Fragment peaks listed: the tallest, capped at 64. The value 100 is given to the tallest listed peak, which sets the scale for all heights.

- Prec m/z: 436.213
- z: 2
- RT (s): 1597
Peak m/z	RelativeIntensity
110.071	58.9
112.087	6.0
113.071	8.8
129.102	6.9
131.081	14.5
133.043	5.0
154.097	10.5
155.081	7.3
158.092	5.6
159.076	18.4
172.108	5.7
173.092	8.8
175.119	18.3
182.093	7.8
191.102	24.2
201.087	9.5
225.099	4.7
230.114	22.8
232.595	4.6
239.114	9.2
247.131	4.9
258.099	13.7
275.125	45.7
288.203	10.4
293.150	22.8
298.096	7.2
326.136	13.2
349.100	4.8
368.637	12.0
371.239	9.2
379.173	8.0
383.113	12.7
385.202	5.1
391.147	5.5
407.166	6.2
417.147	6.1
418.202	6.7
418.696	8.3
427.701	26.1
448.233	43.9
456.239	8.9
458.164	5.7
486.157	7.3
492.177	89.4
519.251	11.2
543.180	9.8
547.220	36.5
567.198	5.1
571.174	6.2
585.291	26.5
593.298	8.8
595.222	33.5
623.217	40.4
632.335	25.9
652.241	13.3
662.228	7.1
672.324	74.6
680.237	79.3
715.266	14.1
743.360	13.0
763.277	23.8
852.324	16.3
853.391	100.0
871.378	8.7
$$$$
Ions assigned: 672.324: y_5; 110.071: immonium H; 448.233: y_3; 585.291: y_4; 427.701: precursor-NH3(2+); 293.150: y_4(2+); 175.119: y_1; 743.360: y_6; 288.203: y_2; 182.093: b_2-H2O; 407.166: b_4-NH3; 112.087: immonium R-NH3; 172.108: a_2; 158.092: y_1-NH3; 567.198: b_5-NH3; 133.043: immonium C(cam)
Candidate: QASHC[+57.0215]LR
Probability: 0.99
Elemental formula: C34H58N14O11S; Calculated mass: 870.4130 Da; Intensity explained: 28%; Bond coverage: 6 of 6; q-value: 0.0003

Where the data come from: Peptides were generated by digestion with trypsin. Instrument used: Orbitrap Exploris 480.